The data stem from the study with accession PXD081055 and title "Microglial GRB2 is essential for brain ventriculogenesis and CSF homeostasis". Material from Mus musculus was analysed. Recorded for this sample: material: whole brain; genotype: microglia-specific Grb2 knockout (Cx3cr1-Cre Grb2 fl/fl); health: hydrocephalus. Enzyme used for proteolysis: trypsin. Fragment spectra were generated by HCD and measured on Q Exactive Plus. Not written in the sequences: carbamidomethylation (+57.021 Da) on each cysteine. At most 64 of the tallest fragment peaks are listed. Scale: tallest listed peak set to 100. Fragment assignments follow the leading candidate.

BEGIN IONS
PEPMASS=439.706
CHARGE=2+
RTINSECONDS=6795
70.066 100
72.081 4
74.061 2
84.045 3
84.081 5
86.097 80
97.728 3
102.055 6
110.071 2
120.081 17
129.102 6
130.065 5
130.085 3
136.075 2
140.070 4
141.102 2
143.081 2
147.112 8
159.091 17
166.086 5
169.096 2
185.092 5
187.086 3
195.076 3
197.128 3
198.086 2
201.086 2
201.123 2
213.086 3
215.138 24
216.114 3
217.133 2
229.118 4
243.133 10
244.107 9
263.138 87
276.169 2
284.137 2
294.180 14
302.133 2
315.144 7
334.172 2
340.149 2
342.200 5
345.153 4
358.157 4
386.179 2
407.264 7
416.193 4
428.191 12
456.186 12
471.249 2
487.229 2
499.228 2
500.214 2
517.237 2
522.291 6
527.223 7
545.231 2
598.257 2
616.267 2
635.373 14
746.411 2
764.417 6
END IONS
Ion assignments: -
Call: unknown
Measured neutral mass: 877.397 Da